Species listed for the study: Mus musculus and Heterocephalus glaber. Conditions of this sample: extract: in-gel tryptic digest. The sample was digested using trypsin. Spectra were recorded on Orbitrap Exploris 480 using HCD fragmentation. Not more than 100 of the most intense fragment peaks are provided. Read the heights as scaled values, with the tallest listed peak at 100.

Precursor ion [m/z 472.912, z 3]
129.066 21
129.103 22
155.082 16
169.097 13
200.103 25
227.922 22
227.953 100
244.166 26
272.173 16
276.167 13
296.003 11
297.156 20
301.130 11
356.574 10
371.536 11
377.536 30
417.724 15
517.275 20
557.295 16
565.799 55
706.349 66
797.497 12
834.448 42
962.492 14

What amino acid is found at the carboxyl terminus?
Arginine [R].

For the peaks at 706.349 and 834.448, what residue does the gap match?
Peak-to-peak difference 128.099; matches lysine (K), residue mass 128.095.

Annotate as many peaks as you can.
129.066 (b2+), 169.097 (internal PA), 200.103 (b3+), 276.167 (y2+), 297.156 (internal PAQ), 417.724 (y8++), 517.275 (y10++), 565.799 (y11++), 706.349 (y7+), 834.448 (y8+), 962.492 (y9+)

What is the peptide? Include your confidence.
GAASPAQKGTSNATR 99%

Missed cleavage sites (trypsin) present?
1 left uncut: after K8.

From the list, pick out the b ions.
b2 and b3.

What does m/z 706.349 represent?
mz=706.349; ion=y7+; description=the last 7 residues (GTSNATR), charge 1+

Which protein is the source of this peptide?
Microtubule-associated protein tau (Mapt, P10637, Mus musculus), residues 448 to 462.